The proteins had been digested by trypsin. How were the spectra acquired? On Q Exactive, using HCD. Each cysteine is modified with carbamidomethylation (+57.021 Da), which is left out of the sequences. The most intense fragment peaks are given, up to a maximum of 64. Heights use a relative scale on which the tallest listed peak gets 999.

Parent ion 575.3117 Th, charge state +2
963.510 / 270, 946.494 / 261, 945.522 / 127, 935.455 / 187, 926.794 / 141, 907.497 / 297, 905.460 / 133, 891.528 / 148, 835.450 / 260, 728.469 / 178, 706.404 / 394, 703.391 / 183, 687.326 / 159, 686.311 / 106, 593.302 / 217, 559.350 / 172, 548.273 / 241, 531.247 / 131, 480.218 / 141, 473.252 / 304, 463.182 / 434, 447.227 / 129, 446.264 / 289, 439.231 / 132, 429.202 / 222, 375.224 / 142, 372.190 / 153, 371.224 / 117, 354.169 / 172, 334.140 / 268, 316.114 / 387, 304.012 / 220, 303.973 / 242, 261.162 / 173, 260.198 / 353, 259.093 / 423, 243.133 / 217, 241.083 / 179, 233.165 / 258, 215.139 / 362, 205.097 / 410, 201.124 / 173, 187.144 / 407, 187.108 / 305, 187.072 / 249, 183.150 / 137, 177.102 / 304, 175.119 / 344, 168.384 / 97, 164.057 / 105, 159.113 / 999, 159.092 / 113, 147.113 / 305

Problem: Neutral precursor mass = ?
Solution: 1148.609 Da = 2 × (m/z − 1.00728).

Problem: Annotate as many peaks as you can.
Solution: y1+ = 147.113, y2+ = 260.198, y3+ = 375.224, y4+ = 446.264, y5+ = 559.350, y6+ = 706.404, y7+ = 835.450, y8+ = 963.510, b2+ = 187.108, y8-H2O+ = 945.522, y8-NH3+ = 946.494, y8-H2O++ = 473.252, b6-NH3+ = 687.326, a2+ = 159.113, int. FLAD = 447.227

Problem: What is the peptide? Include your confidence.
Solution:
#1 SVQEFLADLK 99%